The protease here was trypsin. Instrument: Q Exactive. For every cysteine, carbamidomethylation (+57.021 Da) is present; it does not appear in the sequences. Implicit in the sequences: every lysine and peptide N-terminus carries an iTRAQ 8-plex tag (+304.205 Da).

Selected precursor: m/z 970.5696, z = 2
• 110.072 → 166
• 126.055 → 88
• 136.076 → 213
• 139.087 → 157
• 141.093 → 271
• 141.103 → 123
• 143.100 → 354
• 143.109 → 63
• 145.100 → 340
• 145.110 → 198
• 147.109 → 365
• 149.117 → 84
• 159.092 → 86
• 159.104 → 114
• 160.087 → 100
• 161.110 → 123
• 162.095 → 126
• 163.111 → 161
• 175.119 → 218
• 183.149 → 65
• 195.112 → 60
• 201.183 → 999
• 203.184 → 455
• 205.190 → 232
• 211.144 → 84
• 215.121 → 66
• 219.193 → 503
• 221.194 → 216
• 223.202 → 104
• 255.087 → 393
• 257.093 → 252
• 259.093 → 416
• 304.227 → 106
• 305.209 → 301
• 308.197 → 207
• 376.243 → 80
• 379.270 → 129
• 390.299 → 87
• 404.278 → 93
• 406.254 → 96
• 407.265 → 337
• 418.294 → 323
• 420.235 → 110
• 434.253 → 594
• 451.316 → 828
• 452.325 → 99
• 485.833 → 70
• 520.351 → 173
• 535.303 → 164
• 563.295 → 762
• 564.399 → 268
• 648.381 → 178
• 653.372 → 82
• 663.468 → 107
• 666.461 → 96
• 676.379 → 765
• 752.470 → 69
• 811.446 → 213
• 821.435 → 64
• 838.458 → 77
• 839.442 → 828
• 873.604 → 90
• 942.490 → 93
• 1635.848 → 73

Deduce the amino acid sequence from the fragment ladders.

The precursor at m/z 970.5696 with charge 2+ has a neutral mass of 1939.125 Da.

The y ions, taken from the C-terminus, build up from water plus a proton (19.018):
y1 451.316: +432.298 = K(+304.21)
y2 564.399: +113.083 = L/I
y3 663.468: +99.069 = V
y5 873.604: +210.136 = a gap consistent with L/I + P
Last y ion to whole peptide (MH+): 1066.53 = a gap, left open

b ladder, read from the N-terminal end, beginning with a proton (1.007):
b1 434.253: +433.246 = E with the terminal +304.21
b2 563.295: +129.042 = E
b3 676.379: +113.084 = L/I
b4 839.442: +163.063 = Y

Joining the ladders at b 839.442 and y 873.604: 228.09 = a gap consistent with D + L/I, or E + V, or M + P, or N + N

Together the steps give EELY(228.09 Da)(210.136 Da)VLK, with each open stretch written as its mass. L stands for leucine or isoleucine, which have the same mass.

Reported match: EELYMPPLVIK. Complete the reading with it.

- MP: calculated 228.093, observed 228.09
- PL: calculated 210.137, observed 210.136
Peptide mass: 1939.131 Da (calculated).

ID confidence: confident, 99%
Labelled peaks: 451.316 = y1, 564.399 = y2, 663.468 = y3, 873.604 = y5, 485.833 = y6++, 434.253 = b1, 563.295 = b2, 676.379 = b3, 839.442 = b4, 821.435 = b4-H2O, 535.303 = a2, 648.381 = a3, 811.446 = a4, 308.197 = PPL internal, 407.265 = PPLV internal, 520.351 = PPLVI internal, 136.076 = imm Y, 305.209 = tag ion